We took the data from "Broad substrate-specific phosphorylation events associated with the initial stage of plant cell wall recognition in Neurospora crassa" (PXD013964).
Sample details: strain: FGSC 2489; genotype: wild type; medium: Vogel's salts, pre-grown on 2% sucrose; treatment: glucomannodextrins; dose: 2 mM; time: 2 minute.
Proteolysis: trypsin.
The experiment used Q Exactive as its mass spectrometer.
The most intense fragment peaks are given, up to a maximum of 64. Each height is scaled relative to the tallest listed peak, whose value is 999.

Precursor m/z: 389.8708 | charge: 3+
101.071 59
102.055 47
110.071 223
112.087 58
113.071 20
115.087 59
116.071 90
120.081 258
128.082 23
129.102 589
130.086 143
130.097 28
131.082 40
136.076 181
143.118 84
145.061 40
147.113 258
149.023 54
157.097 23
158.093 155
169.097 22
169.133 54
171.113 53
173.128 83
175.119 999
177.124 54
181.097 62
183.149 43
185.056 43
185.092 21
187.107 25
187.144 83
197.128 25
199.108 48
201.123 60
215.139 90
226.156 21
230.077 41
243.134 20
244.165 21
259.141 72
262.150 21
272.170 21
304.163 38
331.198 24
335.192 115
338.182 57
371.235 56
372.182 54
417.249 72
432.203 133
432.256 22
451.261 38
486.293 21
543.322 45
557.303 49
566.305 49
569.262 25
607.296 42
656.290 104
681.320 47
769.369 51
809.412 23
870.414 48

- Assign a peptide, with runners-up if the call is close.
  {"ISPTLSHPC(cam)R": "almost certain, 99%"}

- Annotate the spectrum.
  y_1: 175.119
imm(H): 110.071
y_1-NH3: 158.093
y_3: 432.203
y_5: 656.290
a_2: 173.128
b_2: 201.123
imm(R-NH3): 112.087
internal LSH: 338.182
y_6: 769.369
y_7: 870.414
y_4: 569.262

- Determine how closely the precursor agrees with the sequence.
  The error is +3.4 ppm relative to the theoretical m/z of 389.8695.

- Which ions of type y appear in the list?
  y1, y3, y4, y5, y6 and y7.

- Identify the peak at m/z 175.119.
  The ion y_1 gives the peak at m/z 175.119; it corresponds to the last residue (R), charge 1+.

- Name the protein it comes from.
  Uncharacterized protein (NCU00537, Q7SDK7), residues 151 to 160.